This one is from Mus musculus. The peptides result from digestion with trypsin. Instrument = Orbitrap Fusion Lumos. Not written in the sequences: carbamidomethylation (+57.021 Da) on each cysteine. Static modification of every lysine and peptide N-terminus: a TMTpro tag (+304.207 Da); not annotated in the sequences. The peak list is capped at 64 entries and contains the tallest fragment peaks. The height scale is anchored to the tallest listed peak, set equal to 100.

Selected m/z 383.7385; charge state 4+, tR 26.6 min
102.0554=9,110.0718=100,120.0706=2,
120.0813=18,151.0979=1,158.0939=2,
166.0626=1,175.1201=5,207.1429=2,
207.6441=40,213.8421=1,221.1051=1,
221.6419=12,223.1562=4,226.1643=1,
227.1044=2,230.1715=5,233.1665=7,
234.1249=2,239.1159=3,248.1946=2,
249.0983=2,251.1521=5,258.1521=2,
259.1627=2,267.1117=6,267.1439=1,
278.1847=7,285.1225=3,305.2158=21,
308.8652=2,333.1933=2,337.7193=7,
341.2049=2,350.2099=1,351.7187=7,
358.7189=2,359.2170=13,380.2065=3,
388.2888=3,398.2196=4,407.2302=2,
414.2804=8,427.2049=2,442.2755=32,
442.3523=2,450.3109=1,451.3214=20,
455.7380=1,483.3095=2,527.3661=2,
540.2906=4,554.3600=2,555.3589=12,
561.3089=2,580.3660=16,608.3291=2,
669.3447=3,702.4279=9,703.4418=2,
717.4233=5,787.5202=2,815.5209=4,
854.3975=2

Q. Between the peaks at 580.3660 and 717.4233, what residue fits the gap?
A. The gap comes to 137.0573. The residue that fits is histidine (H), residue mass 137.0589.

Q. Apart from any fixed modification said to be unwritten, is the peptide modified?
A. No, nothing to report.

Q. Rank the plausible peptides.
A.
  HLFLHEK, 99%

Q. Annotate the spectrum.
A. 102.0554 -> immonium E, 110.0718 -> immonium H, 120.0813 -> immonium F, 221.6419 -> b1 2+, 223.1562 -> int(LH-CO), 226.1643 -> y1 2+, 239.1159 -> int(HE-CO), 249.0983 -> int(HE-H2O), 251.1521 -> int(LH), 267.1117 -> int(HE), 278.1847 -> b2 2+, 305.2158 -> intact tag, 350.2099 -> y3-H2O 2+, 351.7187 -> b3 2+, 359.2170 -> y3 2+, 398.2196 -> int(FLH), 414.2804 -> a1, 442.2755 -> b1, 451.3214 -> y1, 527.3661 -> a2, 555.3589 -> b2, 580.3660 -> y2, 702.4279 -> b3, 717.4233 -> y3, 787.5202 -> a4, 815.5209 -> b4

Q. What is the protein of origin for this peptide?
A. Guanine nucleotide exchange factor DBS (Mcf2l, Q64096), residues 862 to 868.

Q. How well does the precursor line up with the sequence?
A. The error is +5.3 ppm relative to the theoretical m/z of 383.7365.

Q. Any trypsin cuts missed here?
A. No missed sites.

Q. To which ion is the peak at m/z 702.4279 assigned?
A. mz=702.4279; ion=b3; description=the first 3 residues (HLF), charge 1+